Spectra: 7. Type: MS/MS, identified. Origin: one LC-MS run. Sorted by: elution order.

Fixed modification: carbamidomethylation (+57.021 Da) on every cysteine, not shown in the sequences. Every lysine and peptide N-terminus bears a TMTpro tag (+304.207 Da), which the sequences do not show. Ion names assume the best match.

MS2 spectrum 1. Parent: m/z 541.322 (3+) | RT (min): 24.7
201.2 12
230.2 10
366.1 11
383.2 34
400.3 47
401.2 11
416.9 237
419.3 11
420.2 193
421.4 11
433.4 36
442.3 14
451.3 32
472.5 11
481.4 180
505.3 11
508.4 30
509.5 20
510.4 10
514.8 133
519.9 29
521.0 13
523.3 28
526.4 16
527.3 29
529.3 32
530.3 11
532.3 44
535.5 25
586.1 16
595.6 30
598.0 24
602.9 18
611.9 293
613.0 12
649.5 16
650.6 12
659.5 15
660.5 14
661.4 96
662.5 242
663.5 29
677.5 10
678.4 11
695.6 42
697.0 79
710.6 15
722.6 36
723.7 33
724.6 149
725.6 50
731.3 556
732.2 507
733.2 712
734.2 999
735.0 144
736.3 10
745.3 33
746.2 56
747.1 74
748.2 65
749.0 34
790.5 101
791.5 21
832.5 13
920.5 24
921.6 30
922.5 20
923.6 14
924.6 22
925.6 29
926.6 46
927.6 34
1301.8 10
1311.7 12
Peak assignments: 400.3 = y3 +PQR, 832.5 = y4 +K, 416.9 = y4(2+), 481.4 = y5(2+) +E, 595.6 = y7(2+) +VE, 433.4 = b1 +Q, 532.3 = b2 +V, 661.4 = b3 +E, 790.5 = b4 +E, 611.9 = b5(2+) +K, 724.6 = b7(2+) +PQ, 383.2 = y3-NH3, 535.5 = parent-H2O(3+), 401.2 = y3 M+1, 791.5 = b4 M+1
Top hit: QVEEKPQR
How sure: 99%
Backbone bonds with an ion: 6 of 7
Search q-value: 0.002
Source protein: Cytoskeleton-associated protein 5 (CKAP5, Q14008)
Residues: 1434-1441
Residues the ladder does not order: P6-Q7

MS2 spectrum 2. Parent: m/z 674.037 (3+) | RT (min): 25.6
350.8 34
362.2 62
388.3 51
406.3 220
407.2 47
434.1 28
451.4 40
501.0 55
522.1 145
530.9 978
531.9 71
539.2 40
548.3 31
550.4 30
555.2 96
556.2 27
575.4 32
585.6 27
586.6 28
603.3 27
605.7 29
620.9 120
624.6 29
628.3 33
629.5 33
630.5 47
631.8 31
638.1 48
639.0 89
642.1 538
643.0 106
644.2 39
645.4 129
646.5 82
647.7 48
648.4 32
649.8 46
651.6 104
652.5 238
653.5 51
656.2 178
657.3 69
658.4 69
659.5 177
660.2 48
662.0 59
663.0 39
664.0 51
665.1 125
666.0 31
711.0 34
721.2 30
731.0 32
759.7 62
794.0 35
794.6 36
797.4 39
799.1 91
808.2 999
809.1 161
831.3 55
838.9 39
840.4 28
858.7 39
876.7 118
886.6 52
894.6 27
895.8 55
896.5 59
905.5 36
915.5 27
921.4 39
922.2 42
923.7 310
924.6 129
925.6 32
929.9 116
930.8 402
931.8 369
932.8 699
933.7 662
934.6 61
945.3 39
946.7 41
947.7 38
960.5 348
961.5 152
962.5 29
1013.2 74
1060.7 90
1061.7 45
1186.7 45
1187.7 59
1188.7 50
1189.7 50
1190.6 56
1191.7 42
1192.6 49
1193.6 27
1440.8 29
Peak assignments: 1060.7 = y7, 530.9 = y7(2+), 1189.7 = y8 +E, 711.0 = y11(2+) +SSG, 808.2 = y13(2+) +PP, 406.3 = b1 +T, 960.5 = b7, 794.0 = b10(2+) +PPK, 923.7 = b13(2+) +SGD, 522.1 = y7-H2O(2+), 799.1 = y13-H2O(2+), 407.2 = b1 M+1, 961.5 = b7 M+1, 1061.7 = y7 M+1
Top hit: TPPSSGEPPKSGDR
How sure: 98%
Backbone bonds with an ion: 6 of 13
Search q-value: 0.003
Source protein: Microtubule-associated protein tau (MAPT, P10636)
Residues: 498-511
Residues the ladder does not order: S4-G6, P8-K10, S11-D13

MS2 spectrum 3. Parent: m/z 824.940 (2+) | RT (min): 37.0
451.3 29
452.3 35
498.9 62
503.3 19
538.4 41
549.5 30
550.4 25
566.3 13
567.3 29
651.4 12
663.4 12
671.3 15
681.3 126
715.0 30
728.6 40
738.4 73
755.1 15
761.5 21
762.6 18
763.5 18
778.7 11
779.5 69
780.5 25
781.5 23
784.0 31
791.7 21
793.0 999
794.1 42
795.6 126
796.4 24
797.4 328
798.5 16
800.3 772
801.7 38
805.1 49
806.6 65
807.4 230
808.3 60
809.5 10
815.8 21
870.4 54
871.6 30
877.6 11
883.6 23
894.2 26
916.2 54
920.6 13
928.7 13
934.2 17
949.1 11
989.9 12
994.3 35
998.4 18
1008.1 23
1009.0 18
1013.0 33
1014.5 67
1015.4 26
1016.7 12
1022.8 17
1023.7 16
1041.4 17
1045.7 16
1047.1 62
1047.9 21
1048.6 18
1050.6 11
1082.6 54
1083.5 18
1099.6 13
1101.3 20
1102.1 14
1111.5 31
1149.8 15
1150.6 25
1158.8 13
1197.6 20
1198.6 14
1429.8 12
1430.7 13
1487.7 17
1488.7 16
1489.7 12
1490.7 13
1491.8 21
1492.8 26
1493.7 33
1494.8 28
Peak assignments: 451.3 = y1 +K, 538.4 = y2 +S, 779.5 = y4 +QI, 1082.6 = y7 +STD, 1197.6 = y8 +D, 452.3 = b1 +M[Oxidation], 567.3 = b2 +D, 870.4 = b5 +STD, 1111.5 = b7 +QI, 761.5 = y4-H2O, 780.5 = y4 M+1, 1083.5 = y7 M+1
Top hit: M[Oxidation]DSTDQISK
How sure: 90%
Backbone bonds with an ion: 5 of 8
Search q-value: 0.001
Source protein: Interphotoreceptor matrix proteoglycan 2 (IMPG2, Q9BZV3)
Residues: 655-663
Residues the ladder does not order: S3-D5, Q6-I7

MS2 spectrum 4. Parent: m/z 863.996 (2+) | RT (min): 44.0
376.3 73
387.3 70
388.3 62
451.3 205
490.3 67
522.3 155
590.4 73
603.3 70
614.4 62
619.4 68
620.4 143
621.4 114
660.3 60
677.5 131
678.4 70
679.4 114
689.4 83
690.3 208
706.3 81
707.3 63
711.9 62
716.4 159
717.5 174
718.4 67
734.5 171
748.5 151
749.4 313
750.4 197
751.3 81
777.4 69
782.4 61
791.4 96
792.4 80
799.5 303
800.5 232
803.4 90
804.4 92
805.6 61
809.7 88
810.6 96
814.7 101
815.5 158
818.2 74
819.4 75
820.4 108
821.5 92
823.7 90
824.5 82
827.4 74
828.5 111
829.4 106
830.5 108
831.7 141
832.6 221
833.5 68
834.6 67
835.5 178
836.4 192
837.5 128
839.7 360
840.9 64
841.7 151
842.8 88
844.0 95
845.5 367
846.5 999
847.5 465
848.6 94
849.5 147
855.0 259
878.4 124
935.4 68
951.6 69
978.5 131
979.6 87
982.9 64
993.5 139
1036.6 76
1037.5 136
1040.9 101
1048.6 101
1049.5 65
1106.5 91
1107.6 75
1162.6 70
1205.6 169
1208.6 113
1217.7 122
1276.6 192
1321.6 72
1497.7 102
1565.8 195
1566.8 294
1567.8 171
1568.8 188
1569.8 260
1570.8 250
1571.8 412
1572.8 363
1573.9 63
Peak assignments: 451.3 = y1 +K, 679.4 = y3 +NN, 849.5 = y5 +GI, 978.5 = y6 +E, 1208.6 = y8 +TE, 1321.6 = y9 +L, 620.4 = b3 +TLT, 749.4 = b4 +E, 878.4 = b5 +E, 935.4 = b6 +G, 1048.6 = b7 +I, 1162.6 = b8 +N, 1276.6 = b9 +N, 603.3 = b3-NH3, 855.0 = parent-H2O(2+), 750.4 = b4 M+1, 979.6 = y6 M+1, 1049.5 = b7 M+1
Top hit: TLTEEGINNK
How sure: 90%
Backbone bonds with an ion: 9 of 9
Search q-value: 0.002
Source protein: Cingulin-like protein 1 (CGNL1, Q0VF96)
Residues: 177-186
Residues the ladder does not order: none

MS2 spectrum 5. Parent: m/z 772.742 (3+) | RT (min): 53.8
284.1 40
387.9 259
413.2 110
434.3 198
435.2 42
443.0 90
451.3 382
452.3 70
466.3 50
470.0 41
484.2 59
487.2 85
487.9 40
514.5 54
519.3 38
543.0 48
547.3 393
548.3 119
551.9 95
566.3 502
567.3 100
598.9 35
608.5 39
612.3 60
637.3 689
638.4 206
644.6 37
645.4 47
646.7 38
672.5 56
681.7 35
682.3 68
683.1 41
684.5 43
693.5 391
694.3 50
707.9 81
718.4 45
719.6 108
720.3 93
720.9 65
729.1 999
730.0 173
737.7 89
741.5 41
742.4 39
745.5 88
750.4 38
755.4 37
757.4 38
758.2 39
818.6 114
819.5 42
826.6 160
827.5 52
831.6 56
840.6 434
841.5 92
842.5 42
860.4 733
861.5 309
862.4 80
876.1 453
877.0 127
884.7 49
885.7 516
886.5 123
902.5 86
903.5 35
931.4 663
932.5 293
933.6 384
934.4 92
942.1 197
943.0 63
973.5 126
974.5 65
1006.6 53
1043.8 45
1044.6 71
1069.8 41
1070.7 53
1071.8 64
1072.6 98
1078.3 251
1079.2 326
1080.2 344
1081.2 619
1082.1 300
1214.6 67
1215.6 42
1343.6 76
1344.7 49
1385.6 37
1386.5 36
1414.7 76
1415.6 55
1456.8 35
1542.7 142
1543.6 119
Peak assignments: 451.3 = y1 +K, 566.3 = y2 +D, 637.3 = y3 +A, 387.9 = y4(2+) +H, 902.5 = y5 +Q, 973.5 = y6 +A, 487.2 = y6(2+), 551.9 = y7(2+) +E, 693.5 = y9(2+) +PW, 1456.8 = y10 +A, 729.1 = y10(2+), 885.7 = y13(2+) +PTD, 942.1 = y14(2+) +I, 434.3 = b1 +E, 547.3 = b2 +I, 745.5 = b4 +PT, 860.4 = b5 +D, 931.4 = b6 +A, 1214.6 = b8 +PW, 1343.6 = b9 +E, 1414.7 = b10 +A, 707.9 = b10(2+), 1542.7 = b11 +Q, 840.6 = b12(2+) +H, 876.1 = b13(2+) +A, 933.6 = b14(2+) +D, 757.4 = y4-NH3, 519.3 = a2, 435.2 = b1 M+1, 452.3 = y1 M+1, 567.3 = y2 M+1, 638.4 = y3 M+1, 861.5 = b5 M+1, 932.5 = b6 M+1, 974.5 = y6 M+1, 1215.6 = b8 M+1, 1344.7 = b9 M+1, 1415.6 = b10 M+1, 1543.6 = b11 M+1
Top hit: EIPTDAPWEAQHADK
How sure: 99%
Backbone bonds with an ion: 12 of 14
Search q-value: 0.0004
Source protein: Amine oxidase [flavin-containing] A (MAOA, P21397)
Residues: 137-151
Residues the ladder does not order: P3-T4, P7-W8

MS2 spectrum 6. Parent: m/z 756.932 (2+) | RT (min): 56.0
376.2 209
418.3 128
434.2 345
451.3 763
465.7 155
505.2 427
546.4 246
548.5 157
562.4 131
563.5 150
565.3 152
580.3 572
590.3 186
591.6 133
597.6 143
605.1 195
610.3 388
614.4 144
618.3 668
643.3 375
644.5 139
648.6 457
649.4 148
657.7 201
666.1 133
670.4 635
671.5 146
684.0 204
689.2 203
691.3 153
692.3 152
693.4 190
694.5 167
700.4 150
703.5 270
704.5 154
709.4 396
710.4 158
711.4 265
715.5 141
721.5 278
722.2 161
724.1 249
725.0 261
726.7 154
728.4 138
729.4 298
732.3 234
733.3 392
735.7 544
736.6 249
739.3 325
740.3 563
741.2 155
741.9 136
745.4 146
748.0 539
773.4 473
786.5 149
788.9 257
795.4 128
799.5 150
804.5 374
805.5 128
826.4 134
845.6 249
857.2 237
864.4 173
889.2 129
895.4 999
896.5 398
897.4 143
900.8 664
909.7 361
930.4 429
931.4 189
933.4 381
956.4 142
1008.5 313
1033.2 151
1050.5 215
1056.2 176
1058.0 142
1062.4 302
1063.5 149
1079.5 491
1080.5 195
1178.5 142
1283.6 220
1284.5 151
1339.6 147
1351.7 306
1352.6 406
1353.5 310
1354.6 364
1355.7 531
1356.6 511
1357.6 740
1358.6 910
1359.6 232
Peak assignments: 451.3 = y1 +K, 580.3 = y2 +E, 709.4 = y3 +E, 895.4 = y4 +W, 1008.5 = y5 +I, 1079.5 = y6 +A, 434.2 = b1 +E, 505.2 = b2 +A, 618.3 = b3 +I, 804.5 = b4 +W, 933.4 = b5 +E, 1062.4 = b6 +E, 691.3 = y3-H2O, 786.5 = b4-H2O, 590.3 = a3, 748.0 = parent-H2O(2+), 710.4 = y3 M+1, 805.5 = b4 M+1, 896.5 = y4 M+1, 1063.5 = b6 M+1, 1080.5 = y6 M+1
Top hit: EAIWEEK
How sure: 99%
Backbone bonds with an ion: 6 of 6
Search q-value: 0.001
Source protein: Adenylyltransferase and sulfurtransferase MOCS3 (MOCS3, O95396)
Residues: 391-397
Residues the ladder does not order: none

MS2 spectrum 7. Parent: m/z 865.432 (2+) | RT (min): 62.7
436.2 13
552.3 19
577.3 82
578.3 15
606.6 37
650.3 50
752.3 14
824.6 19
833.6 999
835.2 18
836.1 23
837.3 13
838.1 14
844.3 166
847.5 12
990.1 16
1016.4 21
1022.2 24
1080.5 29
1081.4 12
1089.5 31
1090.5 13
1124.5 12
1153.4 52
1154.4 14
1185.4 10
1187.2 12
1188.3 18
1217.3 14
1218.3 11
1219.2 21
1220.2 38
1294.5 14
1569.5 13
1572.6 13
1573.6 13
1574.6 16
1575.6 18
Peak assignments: 577.3 = y5, 1080.5 = y9, 436.2 = b1 +M, 650.3 = b3 +VD, 1153.4 = b7, 578.3 = y5 M+1, 1081.4 = y9 M+1, 1154.4 = b7 M+1
Top hit: MVDM[Oxidation]LQDSFPAR
How sure: 90%
Backbone bonds with an ion: 3 of 11
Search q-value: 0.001
Source protein: Retinaldehyde-binding protein 1 (RLBP1, P12271)
Residues: 223-234
Residues the ladder does not order: V2-D3, M4-D7, S8-R12

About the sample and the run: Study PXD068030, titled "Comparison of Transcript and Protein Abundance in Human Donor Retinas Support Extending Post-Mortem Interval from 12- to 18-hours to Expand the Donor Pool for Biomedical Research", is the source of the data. Organism: Homo sapiens. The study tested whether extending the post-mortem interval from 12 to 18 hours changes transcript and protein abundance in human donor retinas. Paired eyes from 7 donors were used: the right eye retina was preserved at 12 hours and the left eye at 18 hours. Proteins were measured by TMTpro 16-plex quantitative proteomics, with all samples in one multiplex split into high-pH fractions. Sample conditions: material: retina (macular punch inferior to fovea); mixed in multiplex: post-mortem interval 12 h and 18 h, 7 donors; fraction: high pH fraction 22% acetonitrile. Digested with trypsin. Note that the data were acquired on Orbitrap Eclipse with CID fragmentation. Fragment masses are of low resolution, good to about 0.5 m/z.